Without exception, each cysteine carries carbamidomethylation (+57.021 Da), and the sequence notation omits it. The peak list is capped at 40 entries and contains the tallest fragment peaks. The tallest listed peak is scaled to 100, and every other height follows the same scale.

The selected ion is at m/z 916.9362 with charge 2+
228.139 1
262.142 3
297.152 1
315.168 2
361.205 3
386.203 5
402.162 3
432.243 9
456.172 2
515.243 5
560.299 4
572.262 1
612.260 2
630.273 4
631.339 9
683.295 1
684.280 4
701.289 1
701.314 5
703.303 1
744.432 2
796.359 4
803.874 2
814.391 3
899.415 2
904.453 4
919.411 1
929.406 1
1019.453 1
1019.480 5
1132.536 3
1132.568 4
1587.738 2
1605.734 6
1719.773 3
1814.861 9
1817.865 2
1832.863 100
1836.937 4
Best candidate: LNSAEDALDCIAQAVDK 99%
PTMs: only the fixed ones | Chemical formula: C75H125N21O30S | Theoretical neutral mass: 1831.8622 Da | Mass error: -2.4 ppm | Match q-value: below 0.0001 | From protein: Enolase (eno, B2UQE2) | Precursor neutral mass: 1831.858 Da
Peak annotations: b2 = 228.139, y2 = 262.142, b3-18 = 297.152, b3 = 315.168, y3 = 361.205, b4 = 386.203, internal-NSAE = 402.162, y4 = 432.243, b5 = 515.243, y5 = 560.299, b6-18 = 612.260, b6 = 630.273, y6 = 631.339, b7-18 = 683.295, b7-17 = 684.280, b7 = 701.314, y7 = 744.432, b8 = 814.391, y8 = 904.453, b9 = 929.406, y9 = 1019.480, y10 = 1132.568, y15-18 = 1587.738, y15 = 1605.734, y16 = 1719.773, precursor = 1832.863

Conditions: The sample comes from Akkermansia muciniphila ATCC BAA-835. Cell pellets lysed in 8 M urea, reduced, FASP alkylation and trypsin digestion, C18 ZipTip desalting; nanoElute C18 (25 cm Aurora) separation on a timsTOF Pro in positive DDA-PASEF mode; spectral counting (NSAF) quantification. Sample conditions: strain: ATCC BAA-835; treatment: monoculture; medium: BHI base medium; material: cell pellet; time: 24 h. Proteolysis was carried out with trypsin. Data were collected on timsTOF Pro.